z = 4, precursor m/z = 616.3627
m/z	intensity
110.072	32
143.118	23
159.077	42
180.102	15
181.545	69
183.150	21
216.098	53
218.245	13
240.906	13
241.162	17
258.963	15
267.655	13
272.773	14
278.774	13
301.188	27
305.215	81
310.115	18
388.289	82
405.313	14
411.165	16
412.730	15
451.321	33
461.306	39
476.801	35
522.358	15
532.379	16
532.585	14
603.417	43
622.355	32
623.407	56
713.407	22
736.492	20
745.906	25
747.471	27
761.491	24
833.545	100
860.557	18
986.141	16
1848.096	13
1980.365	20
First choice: SAGIK(+304.21)VIM(+15.99)VTGDHPITAK(+304.21) (99%)
Elemental formula: C97[13C]14H190N24[15N]4O31S
Precursor mass error: -0.3 ppm
Cleavages seen: 10 of 17
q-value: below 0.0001
Measured neutral mass: 2461.422 Da
Labelled peaks: Imm-H = 110.072, b2 = 159.077, b3 = 216.098, tag ion = 305.215, int. GDH = 310.115, int. TGDH = 411.165, y1 = 451.321, y6-18^2+ = 476.801, y2 = 522.358, int. GIK(+304.21) = 603.417, y9^2+ = 622.355, y3 = 623.407, y4 = 736.492, b5 = 761.491, y5 = 833.545, b6 = 860.557

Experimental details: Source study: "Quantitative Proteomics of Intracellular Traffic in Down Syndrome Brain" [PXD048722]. Species sampled: Mus musculus. Recorded for this sample: strain: Ts65Dn x B6C3F1 offspring; material: cerebral cortex synaptic fraction; extract: Triton-insoluble synaptic fraction. The sample was digested using trypsin. Which instrument? Orbitrap Fusion.